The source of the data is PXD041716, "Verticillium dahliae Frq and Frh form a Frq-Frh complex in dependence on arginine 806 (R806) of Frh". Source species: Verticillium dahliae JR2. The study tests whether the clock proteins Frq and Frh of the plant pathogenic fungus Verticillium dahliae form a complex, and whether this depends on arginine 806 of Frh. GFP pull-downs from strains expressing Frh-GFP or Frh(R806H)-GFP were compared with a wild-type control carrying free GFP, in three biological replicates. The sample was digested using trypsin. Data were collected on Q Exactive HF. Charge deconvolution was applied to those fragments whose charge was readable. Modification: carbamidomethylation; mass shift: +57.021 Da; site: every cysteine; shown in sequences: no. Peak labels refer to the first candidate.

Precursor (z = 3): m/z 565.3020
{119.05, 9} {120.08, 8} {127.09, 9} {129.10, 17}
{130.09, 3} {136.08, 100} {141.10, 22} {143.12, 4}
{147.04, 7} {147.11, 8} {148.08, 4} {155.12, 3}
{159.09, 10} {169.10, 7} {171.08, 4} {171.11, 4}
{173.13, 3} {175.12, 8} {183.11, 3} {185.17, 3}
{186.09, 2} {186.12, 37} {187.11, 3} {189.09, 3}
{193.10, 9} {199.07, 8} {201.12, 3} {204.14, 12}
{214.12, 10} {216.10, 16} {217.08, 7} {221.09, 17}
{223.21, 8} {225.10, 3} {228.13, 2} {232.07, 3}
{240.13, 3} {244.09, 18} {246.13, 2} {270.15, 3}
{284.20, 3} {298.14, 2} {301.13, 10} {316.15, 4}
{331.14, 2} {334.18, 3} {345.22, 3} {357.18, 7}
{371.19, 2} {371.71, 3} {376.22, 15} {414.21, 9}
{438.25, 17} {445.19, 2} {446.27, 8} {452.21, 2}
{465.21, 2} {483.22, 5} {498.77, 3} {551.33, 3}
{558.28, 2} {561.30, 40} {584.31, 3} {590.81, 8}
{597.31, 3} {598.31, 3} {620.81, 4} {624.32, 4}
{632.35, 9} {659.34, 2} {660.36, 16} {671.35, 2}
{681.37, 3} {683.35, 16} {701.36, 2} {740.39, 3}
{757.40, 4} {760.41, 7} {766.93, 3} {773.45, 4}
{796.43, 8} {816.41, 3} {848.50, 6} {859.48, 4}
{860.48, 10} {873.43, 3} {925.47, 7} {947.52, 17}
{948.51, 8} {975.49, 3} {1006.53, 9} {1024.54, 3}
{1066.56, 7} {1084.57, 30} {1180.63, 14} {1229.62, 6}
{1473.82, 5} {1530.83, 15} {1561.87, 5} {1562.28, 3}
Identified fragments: 147.11 is y1 +K | 204.14 is y2 +G | 376.22 is y4 +AT | 561.30 is y6 +GQ | 660.36 is y7 +V | 773.45 is y8 +L | 860.48 is y9 +S | 947.52 is y10 +S | 1084.57 is y11 +H | 624.32 is y12²⁺ +Y | 1473.82 is y14 +II | 1530.83 is y15 +G | 221.09 is b2 +YG | 334.18 is b3 +I | 129.10 is y1-H2O | 130.09 is y1-NH3 | 186.12 is y2-H2O | 187.11 is y2-NH3 | 1066.56 is y11-H2O | 1229.62 is y12-H2O | 757.40 is y15-NH3²⁺ | 816.41 is b7-H2O | 193.10 is a2 | 143.12 is internal GI-CO | 171.11 is internal GI | 173.13 is internal SL-CO | 183.11 is internal SL-H2O | 186.09 is internal GQ | 201.12 is internal SL | 225.10 is internal HS | 284.20 is internal GII | 301.13 is internal YH | 136.08 is imm Y
Top candidate: YGIIYHSSLVGQATGK
Estimated probability: 0.99
Calculated monoisotopic mass: 1692.8835 Da; Precursor error: +0.4 ppm; Share of listed intensity explained: 52%; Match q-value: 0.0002; Protein: Nucleolar protein 58 (BJF96_g482, A0A2J8EIN3)